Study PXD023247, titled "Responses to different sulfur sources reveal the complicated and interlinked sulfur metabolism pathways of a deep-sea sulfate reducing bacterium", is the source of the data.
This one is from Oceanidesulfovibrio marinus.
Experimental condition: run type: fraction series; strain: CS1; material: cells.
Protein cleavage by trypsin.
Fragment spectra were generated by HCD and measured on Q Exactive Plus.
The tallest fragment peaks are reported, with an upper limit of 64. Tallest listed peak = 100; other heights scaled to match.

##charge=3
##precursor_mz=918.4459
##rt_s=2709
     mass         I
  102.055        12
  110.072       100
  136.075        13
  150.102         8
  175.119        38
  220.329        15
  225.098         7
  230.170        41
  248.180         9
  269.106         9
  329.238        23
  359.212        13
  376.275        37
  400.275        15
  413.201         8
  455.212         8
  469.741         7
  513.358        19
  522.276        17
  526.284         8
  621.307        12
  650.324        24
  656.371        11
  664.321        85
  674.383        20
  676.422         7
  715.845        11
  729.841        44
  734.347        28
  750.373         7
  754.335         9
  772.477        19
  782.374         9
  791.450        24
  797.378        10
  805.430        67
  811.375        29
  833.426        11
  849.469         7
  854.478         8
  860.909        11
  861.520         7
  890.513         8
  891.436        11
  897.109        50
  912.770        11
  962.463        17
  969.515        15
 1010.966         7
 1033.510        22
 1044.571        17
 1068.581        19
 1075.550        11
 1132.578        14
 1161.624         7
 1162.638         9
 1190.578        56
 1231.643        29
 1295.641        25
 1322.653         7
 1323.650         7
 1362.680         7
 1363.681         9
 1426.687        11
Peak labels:
y1: 175.12
y9: 1033.51
y10: 1132.58
y11: 1295.64
y12: 1426.69
y13 2+: 782.37
b1: 359.21
b2: 522.28
b5: 833.43
b6: 962.46
b7: 1075.55
b8: 1190.58
b9 2+: 664.32
b10 2+: 729.84
b11 2+: 811.38
b12 2+: 860.91
b15 2+: 1010.97
y8-CH4SO: 854.48
y9-CH4SO: 969.52
y10-CH4SO: 1068.58
y11-CH4SO: 1231.64
y12-CH4SO: 1362.68
y13-CH4SO 2+: 750.37
a5: 805.43
precursor-CH4SO 3+: 897.11
precursor-NH3 3+: 912.77
internal HM: 269.11
immonium E: 102.06
immonium H: 110.07
immonium Y: 136.08
tag ion: 230.17
y12-CH4SO M+1: 1363.68
What it could be:
#1 [TMT6plex]-EYPDVELDHMYVDNAAM[Oxidation]QLVR [firm]
Mods: a TMT 6/10/11-plex tag on the N-terminus and oxidation on M17
Elemental formula: C117[13C]4H186N29[15N]O39S2
Bond coverage: 12 of 20
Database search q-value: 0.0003
Source protein: 3-isopropylmalate dehydrogenase (leuB, A0A6P1ZGP7)
Measured neutral mass: 2752.316 Da